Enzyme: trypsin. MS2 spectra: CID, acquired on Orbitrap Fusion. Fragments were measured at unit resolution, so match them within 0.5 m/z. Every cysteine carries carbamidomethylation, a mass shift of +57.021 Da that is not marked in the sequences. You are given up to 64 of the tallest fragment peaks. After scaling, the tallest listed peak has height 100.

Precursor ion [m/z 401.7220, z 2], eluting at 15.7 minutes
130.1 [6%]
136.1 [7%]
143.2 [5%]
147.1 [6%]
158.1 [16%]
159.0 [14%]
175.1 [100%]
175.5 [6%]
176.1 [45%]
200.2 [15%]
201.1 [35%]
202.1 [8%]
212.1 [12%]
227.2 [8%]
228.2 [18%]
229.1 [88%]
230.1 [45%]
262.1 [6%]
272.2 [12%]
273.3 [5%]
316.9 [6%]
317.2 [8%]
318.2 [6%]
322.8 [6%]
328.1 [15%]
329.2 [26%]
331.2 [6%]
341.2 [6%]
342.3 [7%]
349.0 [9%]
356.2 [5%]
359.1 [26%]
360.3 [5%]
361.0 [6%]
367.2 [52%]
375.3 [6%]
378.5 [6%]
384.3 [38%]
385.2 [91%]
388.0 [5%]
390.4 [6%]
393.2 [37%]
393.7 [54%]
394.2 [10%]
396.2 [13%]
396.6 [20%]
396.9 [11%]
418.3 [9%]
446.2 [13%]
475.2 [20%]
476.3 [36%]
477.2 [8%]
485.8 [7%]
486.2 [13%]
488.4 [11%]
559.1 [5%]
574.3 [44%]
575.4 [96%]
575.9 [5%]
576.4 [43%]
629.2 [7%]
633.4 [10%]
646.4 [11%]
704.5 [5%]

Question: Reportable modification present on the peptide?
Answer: No, nothing to report.

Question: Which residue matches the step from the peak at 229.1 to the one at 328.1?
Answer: The interval measures 99.0 and matches valine (V), residue mass 99.1.

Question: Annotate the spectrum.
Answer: 175.1 (y1 +R), 317.2 (y3 +AA), 418.3 (y4 +T), 475.2 (y5 +G), 574.3 (y6 +V), 229.1 (b2 +VE), 328.1 (b3 +V), 385.2 (b4 +G), 486.2 (b5 +T), 158.1 (y1-NH3), 228.2 (y2-H2O), 367.2 (b4-H2O), 201.1 (a2), 393.2 (p-H2O²⁺), 393.7 (p-NH3²⁺)

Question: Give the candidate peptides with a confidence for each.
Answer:
1. VEVGTAAR: 98%

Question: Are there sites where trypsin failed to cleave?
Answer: No site was missed.